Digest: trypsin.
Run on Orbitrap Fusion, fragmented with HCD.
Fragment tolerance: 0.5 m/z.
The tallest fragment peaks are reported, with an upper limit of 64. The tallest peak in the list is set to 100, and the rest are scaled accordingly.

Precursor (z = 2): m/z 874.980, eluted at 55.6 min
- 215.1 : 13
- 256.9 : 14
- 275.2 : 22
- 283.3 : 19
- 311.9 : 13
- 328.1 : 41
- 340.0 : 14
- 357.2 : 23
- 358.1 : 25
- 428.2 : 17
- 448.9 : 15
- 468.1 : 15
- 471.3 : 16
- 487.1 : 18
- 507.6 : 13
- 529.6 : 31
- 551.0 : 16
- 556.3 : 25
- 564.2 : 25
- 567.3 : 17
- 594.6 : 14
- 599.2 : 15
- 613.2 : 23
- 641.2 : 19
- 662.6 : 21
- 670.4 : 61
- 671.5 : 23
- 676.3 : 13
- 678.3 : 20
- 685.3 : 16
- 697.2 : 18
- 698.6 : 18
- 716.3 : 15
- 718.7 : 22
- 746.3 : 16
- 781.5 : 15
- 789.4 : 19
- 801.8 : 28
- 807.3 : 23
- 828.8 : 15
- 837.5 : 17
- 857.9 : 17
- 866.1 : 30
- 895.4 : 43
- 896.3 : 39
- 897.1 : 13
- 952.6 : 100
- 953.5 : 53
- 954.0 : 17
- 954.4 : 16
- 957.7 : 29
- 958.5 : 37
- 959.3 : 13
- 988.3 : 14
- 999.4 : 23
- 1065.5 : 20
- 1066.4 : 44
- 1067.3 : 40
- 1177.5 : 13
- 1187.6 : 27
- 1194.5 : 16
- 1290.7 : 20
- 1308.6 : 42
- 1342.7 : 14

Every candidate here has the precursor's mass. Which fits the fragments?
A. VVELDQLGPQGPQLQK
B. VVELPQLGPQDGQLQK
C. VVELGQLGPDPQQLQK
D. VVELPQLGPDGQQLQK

Best fit: A

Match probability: 99%
Fragment assignments: y2+ (275.2), y5+ (613.2), y6+ (670.4), y8+ (895.4), y9+ (952.6), y10+ (1065.5), y12+ (1308.6), b3+ (328.1), b5+ (556.3), y7-NH3+ (781.5), y12-H2O+ (1290.7), b8-NH3+ (837.5), p-H2O++ (866.1), y6+ M+1 (671.5), y9+ M+1 (953.5)